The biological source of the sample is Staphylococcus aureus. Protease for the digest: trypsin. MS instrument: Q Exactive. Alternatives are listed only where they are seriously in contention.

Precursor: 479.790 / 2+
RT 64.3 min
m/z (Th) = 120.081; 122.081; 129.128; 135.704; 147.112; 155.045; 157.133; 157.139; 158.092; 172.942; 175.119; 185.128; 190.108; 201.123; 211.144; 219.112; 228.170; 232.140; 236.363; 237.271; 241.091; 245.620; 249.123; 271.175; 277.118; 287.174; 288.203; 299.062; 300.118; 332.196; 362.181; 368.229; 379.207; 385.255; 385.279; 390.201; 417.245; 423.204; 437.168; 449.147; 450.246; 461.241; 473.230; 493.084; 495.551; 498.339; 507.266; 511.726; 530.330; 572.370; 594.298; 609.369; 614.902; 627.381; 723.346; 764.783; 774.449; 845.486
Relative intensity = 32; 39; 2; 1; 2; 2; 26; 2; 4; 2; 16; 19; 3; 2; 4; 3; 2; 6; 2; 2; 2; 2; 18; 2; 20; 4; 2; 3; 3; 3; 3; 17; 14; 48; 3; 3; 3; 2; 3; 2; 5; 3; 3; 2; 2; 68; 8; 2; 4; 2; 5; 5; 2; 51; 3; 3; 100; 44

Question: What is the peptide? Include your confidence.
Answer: LAFEIPLR - 0.99

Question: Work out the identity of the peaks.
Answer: imm. F 120.08, a2 157.13, y1-NH3 158.09, y1 175.12, b2 185.13, internal IP 211.14, internal AF 219.11, internal FE-CO 249.12, y2-NH3 271.18, internal FE 277.12, y2 288.20, b3 332.20, y3-NH3 368.23, y3 385.26, internal FEI 390.20, b4 461.24, y4 498.34, y5-H2O 609.37, y5 627.38, y6 774.45, y7 845.49

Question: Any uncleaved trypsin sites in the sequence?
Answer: No.